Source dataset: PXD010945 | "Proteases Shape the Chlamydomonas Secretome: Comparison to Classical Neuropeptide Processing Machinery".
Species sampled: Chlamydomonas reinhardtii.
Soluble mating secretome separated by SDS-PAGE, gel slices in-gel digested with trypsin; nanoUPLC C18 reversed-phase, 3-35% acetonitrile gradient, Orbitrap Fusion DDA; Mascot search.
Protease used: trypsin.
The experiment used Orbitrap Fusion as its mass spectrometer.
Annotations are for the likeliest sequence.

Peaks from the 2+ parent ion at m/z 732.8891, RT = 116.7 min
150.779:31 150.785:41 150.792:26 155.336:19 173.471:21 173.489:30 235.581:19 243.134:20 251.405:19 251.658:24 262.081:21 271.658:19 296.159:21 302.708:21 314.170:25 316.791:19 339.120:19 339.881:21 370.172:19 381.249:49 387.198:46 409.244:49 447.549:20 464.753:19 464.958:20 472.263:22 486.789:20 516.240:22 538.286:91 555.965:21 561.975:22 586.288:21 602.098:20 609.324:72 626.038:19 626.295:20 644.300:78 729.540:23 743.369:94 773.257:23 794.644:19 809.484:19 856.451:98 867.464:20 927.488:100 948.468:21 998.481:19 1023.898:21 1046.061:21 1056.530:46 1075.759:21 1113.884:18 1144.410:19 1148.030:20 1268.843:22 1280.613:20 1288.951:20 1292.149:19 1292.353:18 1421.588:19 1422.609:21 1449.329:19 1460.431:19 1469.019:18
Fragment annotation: [(387.20, "y3"), (516.24, "y4"), (644.30, "y5"), (743.37, "y6"), (856.45, "y7"), (927.49, "y8"), (1056.53, "y9"), (296.16, "b3"), (409.24, "b4"), (538.29, "b5"), (609.32, "b6"), (370.17, "y3-NH3"), (381.25, "a4"), (243.13, "int(LE)"), (314.17, "int(LEA)")]
Sequence: [-17.0265]-QALLEALVQEPDR, probability 99%
PTMs: cyclisation to pyroglutamate on the N-terminus | Molecular formula: C64H105N17O22 | Share of listed intensity explained: 45% | Protein match: TOG domain-containing protein (CHLRE_14g633750v5, A0A2K3CZ10) | Residues: 104-116 | Order not shown by the fragments: Q1-L3, P11-R13